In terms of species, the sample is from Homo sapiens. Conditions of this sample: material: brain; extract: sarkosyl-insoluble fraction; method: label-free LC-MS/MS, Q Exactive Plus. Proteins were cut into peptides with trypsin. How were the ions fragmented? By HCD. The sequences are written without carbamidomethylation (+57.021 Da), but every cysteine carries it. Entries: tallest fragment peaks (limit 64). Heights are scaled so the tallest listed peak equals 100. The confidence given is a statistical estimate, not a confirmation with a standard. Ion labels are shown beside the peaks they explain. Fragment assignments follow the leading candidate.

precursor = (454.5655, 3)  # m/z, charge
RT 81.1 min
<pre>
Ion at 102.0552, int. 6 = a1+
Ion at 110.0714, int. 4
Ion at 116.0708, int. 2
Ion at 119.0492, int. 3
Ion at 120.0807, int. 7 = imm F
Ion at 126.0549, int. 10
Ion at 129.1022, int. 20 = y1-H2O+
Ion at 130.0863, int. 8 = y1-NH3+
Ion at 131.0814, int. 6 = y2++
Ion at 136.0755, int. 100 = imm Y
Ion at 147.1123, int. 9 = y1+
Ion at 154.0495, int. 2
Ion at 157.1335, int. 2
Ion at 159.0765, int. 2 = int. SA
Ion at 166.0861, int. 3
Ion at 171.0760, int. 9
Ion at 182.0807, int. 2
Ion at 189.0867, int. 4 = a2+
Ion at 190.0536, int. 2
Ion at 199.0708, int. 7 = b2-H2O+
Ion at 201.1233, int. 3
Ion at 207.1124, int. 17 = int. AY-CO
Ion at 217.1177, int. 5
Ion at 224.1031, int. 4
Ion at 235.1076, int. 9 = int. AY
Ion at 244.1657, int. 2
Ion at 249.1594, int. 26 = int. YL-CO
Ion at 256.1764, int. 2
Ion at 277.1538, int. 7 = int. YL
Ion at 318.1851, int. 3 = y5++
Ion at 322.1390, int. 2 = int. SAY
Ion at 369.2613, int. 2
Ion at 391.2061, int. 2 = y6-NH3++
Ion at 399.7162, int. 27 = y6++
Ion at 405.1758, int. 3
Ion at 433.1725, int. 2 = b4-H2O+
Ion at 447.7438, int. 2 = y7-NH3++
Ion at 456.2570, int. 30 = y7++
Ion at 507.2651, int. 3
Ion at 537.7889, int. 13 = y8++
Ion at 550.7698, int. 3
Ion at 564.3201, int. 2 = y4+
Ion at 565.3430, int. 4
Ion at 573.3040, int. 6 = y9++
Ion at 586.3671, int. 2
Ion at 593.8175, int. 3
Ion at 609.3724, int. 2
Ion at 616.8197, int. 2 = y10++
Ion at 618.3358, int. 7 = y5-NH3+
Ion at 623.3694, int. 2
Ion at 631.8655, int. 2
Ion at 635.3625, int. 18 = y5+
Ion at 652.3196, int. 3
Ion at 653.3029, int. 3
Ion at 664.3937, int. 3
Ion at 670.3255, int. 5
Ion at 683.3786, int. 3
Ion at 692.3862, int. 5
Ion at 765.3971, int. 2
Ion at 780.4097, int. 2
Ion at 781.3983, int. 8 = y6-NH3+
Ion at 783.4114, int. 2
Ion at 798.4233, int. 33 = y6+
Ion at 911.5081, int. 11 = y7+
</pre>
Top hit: ESAYLYARFNK (99%)
Error: -2.1 ppm; Cleavages seen: 9 of 10; From protein: Mimecan (OGN, P20774); Location: 120-130; Protein's organism: Homo sapiens; Neutral mass: 1360.675 Da; Order taken from the database: R8-F9